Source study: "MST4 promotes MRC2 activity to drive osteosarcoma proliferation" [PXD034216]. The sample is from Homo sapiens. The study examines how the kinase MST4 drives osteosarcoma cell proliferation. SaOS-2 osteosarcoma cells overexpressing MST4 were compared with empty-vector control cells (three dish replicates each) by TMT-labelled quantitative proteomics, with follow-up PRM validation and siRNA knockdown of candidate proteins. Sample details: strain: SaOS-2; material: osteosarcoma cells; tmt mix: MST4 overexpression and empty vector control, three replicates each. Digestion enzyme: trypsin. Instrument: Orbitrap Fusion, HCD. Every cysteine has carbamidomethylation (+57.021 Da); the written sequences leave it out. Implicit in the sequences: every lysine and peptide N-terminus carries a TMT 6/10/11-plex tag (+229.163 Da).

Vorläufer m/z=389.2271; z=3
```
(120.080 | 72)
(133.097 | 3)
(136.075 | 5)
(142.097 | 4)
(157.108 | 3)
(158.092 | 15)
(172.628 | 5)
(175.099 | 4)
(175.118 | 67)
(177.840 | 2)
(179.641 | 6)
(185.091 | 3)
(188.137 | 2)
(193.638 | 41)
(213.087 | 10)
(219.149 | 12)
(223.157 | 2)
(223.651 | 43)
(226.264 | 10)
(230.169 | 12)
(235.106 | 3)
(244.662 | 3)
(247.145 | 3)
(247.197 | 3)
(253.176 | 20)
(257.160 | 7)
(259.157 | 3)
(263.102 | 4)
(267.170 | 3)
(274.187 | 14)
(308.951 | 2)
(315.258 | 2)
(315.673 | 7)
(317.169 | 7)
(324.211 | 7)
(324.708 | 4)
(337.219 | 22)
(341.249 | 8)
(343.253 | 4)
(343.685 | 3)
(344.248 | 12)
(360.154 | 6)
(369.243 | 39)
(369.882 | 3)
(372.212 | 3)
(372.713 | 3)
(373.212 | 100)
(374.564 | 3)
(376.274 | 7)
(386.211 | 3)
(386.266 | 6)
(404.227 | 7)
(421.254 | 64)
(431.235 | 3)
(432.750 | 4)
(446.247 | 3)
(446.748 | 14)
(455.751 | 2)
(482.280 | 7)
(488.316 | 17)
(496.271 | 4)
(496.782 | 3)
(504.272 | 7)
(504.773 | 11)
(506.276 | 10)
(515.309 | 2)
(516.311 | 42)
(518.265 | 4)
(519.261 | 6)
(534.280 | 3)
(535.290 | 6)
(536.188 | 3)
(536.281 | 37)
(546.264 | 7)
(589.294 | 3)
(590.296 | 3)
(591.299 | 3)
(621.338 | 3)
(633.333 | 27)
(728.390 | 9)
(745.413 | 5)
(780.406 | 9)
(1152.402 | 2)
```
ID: RFPDFVR [0.99]
Elemental formula: C52[13C]4H85N14[15N]O12
Calculated mass: 1164.6607 Da
Error: -1.0 ppm
Share of listed intensity explained: 63%
Protein match: Queuine tRNA-ribosyltransferase catalytic subunit 1 (QTRT1, Q9BXR0)
Location: 368-374
Organism: Homo sapiens
Residues whose order the peaks leave open: none
Annotation: imm F = 120.080 | y1-H2O = 157.108 | y1-NH3 = 158.092 | y1 = 175.118 | PD-CO internal = 185.091 | b1²⁺ = 193.638 | PD internal = 213.087 | FV-CO internal = 219.149 | tag ion = 230.169 | DF-CO internal = 235.106 | FV internal = 247.145 | y2-NH3 = 257.160 | DF internal = 263.102 | b2²⁺ = 267.170 | y2 = 274.187 | y5²⁺ = 317.169 | FPD internal = 360.154 | b4²⁺ = 373.212 | b1 = 386.266 | y3-NH3 = 404.227 | y3 = 421.254 | b5²⁺ = 446.748 | b2-NH3 = 516.311 | y4-H2O = 518.265 | y4-NH3 = 519.261 | y4 = 536.281 | y5 = 633.333 | b4-NH3 = 728.390 | b4 = 745.413 | y6 = 780.406